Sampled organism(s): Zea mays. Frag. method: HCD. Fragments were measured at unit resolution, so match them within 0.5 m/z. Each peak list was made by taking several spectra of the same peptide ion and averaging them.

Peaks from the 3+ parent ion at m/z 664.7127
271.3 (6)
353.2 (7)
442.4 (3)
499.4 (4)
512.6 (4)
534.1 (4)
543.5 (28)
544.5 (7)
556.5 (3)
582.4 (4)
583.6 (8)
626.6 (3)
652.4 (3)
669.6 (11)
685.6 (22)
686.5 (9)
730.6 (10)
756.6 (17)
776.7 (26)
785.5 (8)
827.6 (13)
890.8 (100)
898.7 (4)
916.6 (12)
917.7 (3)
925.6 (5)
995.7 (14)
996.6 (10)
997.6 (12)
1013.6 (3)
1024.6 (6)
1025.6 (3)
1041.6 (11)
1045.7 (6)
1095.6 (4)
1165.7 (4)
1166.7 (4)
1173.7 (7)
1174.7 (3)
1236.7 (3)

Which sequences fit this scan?
LVVEDVARDPAAAAAGVVLR 99%

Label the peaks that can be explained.
y2-NH3 at 271.3, b9 2+ at 499.4, y5 at 543.5, y5 isotope at 544.5, b5 at 556.5, b11 2+ at 583.6, y14 2+ at 669.6, y7 at 685.6, y7 isotope at 686.5, y8 at 756.6, y16 2+ at 776.7, y9 at 827.6, y18 2+ at 890.8, y10 at 898.7, y11 at 995.7, y11 isotope at 996.6, b9 at 997.6, b11 at 1165.7, b11 isotope at 1166.7, b12 at 1236.7

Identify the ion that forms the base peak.
m/z 890.8 is identified as y18 2+, representing the last 18 residues (VEDVARDPAAAAAGVVLR), charge 2+.

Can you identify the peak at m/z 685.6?
What appears at m/z 685.6 is y7, namely the last 7 residues (AAGVVLR), charge 1+.

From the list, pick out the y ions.
y5, y7, y8, y9, y10, y11, y14, y16 and y18.

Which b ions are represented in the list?
b5, b9, b11 and b12.